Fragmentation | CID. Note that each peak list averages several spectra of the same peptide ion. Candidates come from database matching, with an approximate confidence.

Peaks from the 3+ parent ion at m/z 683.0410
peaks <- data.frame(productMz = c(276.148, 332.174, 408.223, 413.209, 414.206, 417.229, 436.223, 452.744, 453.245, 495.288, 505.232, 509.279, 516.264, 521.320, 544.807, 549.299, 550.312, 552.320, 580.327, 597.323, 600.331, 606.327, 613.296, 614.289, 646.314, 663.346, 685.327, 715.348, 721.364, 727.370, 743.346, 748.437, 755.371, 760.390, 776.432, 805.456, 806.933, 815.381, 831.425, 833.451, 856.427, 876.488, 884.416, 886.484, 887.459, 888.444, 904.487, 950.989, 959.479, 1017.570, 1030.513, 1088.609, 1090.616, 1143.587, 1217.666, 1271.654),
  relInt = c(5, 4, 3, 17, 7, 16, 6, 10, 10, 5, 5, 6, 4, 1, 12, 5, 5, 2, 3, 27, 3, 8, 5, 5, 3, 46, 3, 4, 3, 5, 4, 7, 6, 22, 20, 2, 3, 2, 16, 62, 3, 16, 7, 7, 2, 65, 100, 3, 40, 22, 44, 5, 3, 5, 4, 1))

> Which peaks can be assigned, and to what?
y2 +EK	276.148
y3 +H	413.209
y5 +AI	597.323
y6 +Y	760.390
y7 +A	831.425
y8 +G	888.444
y9 +A	959.479
y10 +A	1030.513
y11 +I	1143.587
y13 +GA	1271.654
b4	436.223
b5 +L	549.299
b6 +G	606.327
b7 +G	663.346
b7 2+	332.174
b8 +L	776.432
b9 +G	833.451
b9 2+	417.229
b10 +A	904.487
b10 2+	452.744
b11 +I	1017.570
b12 +A	1088.609
b12 2+	544.807
b13 2+ +A	580.327
b19 2+	886.484
b20 2+ +E	950.989
b7-NH3	646.314
b9-H2O 2+	408.223
b10-NH3	887.459
a8	748.437
a9	805.456
a10	876.488
y3 M+1	414.206
b10 2+ M+1	453.245

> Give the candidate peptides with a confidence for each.
HLGQLGGLGAIAAGAYAIHEK, high, 99%